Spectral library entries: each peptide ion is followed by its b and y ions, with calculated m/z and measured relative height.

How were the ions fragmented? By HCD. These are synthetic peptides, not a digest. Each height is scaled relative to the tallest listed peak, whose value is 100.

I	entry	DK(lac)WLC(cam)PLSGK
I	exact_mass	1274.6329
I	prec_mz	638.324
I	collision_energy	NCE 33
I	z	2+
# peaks
	{501.303, 100} = y5
	{316.150, 90} = b2
	{502.230, 38} = b3
	{291.166, 36} = y3
	{204.134, 11} = y2
	{147.113, 8} = y1
	{404.250, 7} = y4
	{615.314, 6} = b4
	{387.713, 5} = y7++
END

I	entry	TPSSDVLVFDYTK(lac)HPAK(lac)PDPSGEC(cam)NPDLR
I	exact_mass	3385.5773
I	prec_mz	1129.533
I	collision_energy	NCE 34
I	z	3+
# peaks
	{288.203, 100} = y2
	{488.199, 37} = b5
	{199.108, 25} = b2
	{587.267, 22} = b6
	{175.119, 17} = y1
	{700.351, 15} = b7
	{500.283, 13} = y4
	{286.140, 9} = b3
	{774.356, 5} = y6
	{799.420, 5} = b8
	{373.172, 5} = b4
	{1061.515, 2} = b10
	{614.326, 2} = y5
END

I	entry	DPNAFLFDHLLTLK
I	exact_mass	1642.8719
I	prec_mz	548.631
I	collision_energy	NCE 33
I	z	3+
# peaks
	{147.113, 100} = y1
	{986.567, 73} = y8
	{493.787, 62} = y8++
	{550.329, 60} = y9++
	{839.499, 45} = y7
	{474.329, 40} = y4
	{724.472, 38} = y6
	{327.130, 35} = b3
	{361.245, 34} = y3
	{1099.651, 33} = y9
	{362.739, 32} = y6++
	{623.863, 31} = y10++
	{213.087, 31} = b2
	{260.197, 31} = y2
	{587.413, 31} = y5
	{398.167, 26} = b4
	{420.253, 19} = y7++
	{659.382, 16} = y11++
	{716.403, 15} = y12++
	{1246.719, 9} = y10
	{658.320, 8} = b6
	{545.235, 7} = b5
	{805.388, 6} = b7
END

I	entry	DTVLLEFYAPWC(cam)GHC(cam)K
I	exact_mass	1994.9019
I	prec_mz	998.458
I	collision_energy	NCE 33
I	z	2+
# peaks
	{944.387, 100} = y7
	{316.150, 55} = b3
	{1015.424, 40} = y8
	{429.234, 36} = b4
	{1325.555, 30} = y10
	{1178.487, 28} = y9
	{1454.598, 24} = y11
	{661.254, 23} = y5
	{501.224, 17} = y4
	{217.082, 14} = b2
	{847.334, 14} = y6
	{1567.682, 14} = y12
	{147.113, 13} = y1
	{307.143, 11} = y2
	{444.202, 10} = y3
	{671.361, 8} = b6
	{542.318, 8} = b5
END

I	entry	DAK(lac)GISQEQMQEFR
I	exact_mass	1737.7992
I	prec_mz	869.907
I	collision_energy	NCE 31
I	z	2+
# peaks
	{1182.521, 100} = y9
	{1352.626, 86} = y11
	{387.187, 65} = b3
	{444.209, 46} = b4
	{451.230, 40} = y3
	{579.289, 27} = y4
	{175.119, 23} = y1
	{322.187, 21} = y2
	{838.388, 20} = y6
	{557.293, 18} = b5
	{967.430, 11} = y7
	{1095.489, 10} = y8
	{187.071, 9} = b2
	{548.248, 8} = y8++
	{776.875, 6} = y12++
	{710.329, 4} = y5
	{772.384, 3} = b7
	{580.766, 2} = b10++
END

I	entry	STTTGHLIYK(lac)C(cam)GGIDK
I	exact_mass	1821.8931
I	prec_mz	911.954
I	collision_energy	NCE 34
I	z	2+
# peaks
	{698.347, 100} = b7
	{262.140, 97} = y2
	{585.263, 91} = b6
	{489.267, 80} = y5
	{811.431, 60} = b8
	{147.113, 49} = y1
	{1174.610, 35} = b10
	{974.494, 32} = b9
	{432.245, 28} = y4
	{375.224, 25} = y3
	{716.866, 23} = y12++
	{1432.725, 21} = y12
	{189.087, 17} = b2
	{1391.662, 14} = b12
END

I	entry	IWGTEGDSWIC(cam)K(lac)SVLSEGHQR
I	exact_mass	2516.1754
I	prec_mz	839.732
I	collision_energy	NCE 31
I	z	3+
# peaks
	{713.333, 100} = y6
	{826.417, 64} = y7
	{300.171, 63} = b2
	{1012.517, 53} = y9
	{497.258, 33} = y4
	{925.485, 30} = y8
	{626.300, 26} = y5
	{175.119, 25} = y1
	{357.192, 20} = b3
	{1212.633, 20} = y10
	{303.178, 14} = y2
	{1109.513, 12} = y19++
	{440.236, 9} = y3
	{463.246, 7} = y8++
	{606.820, 6} = y10++
	{413.712, 6} = y7++
	{458.240, 5} = b4
	{1032.442, 3} = b9
	{220.622, 3} = y3++
	{846.363, 3} = b8
	{965.957, 2} = y16++
	{313.654, 2} = y5++
	{249.133, 1} = y4++
	{1485.748, 1} = y12
	{1145.526, 1} = b10
	{587.282, 1} = b5
END